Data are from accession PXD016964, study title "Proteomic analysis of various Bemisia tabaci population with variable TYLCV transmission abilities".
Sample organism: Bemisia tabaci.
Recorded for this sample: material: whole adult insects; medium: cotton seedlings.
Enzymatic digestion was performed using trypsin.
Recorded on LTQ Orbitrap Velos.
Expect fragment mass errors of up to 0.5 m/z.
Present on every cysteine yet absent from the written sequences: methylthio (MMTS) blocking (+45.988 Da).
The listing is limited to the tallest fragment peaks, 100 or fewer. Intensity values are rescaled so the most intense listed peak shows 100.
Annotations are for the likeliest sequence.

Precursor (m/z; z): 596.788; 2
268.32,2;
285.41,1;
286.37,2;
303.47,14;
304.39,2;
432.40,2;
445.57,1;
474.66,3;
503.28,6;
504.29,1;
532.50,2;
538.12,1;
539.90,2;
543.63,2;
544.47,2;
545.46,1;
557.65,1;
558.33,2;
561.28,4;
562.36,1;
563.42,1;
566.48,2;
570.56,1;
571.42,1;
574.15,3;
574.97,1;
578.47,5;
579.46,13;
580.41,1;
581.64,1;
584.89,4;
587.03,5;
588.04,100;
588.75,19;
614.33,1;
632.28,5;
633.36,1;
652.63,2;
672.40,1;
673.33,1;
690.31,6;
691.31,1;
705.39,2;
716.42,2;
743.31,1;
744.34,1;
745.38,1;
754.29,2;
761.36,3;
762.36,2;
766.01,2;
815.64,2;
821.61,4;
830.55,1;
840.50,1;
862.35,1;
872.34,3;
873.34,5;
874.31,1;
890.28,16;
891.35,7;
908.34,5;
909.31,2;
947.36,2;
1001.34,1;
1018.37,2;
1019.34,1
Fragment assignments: y(4) (503.28), y(4) M+1 (504.29), b(4) (561.28), b(4) M+1 (562.36), parent-18^2 (588.04), parent-17^2 (588.75), y(5) (632.28), y(5) M+1 (633.36), b(5) (690.31), b(5) M+1 (691.31), b(7)-18 (872.34), b(7)-17 (873.34), b(7)-17 M+1 (874.31), b(7) (890.28), y(7) (908.34), y(7) M+1 (909.31), b(8) (1018.37), b(8) M+1 (1019.34)
Ranking:
1. QRFEEAEQR | 99%
Modifications: none; Matched intensity: 60%; Bond coverage: 5 of 8; Precursor neutral mass: 1191.561 Da; Stretches of unproven order: Q1-R2, F3-E4, A6-E7